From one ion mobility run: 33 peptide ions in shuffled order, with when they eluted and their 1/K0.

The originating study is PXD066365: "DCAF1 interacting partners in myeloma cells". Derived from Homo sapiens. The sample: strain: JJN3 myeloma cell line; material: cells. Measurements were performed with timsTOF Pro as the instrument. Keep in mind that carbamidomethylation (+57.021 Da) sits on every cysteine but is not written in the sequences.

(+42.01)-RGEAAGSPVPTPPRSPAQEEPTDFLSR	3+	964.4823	108.8	1.024
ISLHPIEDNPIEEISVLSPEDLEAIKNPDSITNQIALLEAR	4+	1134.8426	112.6	1.206
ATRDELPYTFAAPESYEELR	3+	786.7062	89.4	0.932
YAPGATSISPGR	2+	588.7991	43.1	0.899
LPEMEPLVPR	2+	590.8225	76.6	0.892
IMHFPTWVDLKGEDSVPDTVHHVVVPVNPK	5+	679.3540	92.4	0.973
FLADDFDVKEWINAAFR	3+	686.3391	111.3	0.928
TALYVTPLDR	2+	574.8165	67.6	0.891
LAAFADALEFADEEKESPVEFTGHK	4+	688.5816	96.2	0.937
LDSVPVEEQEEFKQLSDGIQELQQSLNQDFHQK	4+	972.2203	112.5	1.105
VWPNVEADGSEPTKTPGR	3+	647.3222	57.4	0.882
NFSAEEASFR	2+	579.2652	54.9	0.853
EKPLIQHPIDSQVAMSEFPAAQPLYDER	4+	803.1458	89.5	0.994
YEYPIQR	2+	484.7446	46.0	0.819
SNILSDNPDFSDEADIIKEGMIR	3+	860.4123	99.0	0.927
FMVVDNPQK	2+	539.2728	49.4	0.845
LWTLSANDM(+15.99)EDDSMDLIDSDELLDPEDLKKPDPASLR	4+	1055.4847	107.2	1.108
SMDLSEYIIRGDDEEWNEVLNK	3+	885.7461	103.7	0.954
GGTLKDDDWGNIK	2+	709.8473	52.3	0.959
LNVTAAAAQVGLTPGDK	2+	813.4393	78.3	1.046
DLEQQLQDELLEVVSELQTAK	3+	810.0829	119.0	1.035
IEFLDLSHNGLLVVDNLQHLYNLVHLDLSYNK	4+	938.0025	117.4	1.107
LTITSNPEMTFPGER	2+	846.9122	81.9	1.017
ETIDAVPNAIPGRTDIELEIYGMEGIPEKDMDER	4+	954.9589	101.9	1.005
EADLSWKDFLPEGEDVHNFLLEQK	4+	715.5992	105.7	0.948
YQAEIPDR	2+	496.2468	43.3	0.819
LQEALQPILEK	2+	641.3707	70.0	0.914
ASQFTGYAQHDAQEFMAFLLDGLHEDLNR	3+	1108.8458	115.0	1.287
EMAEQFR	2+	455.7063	38.5	0.790
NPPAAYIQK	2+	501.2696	38.2	0.824
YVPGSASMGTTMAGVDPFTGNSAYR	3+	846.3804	92.6	0.973
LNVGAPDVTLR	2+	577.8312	68.6	0.894
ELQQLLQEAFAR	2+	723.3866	99.5	1.004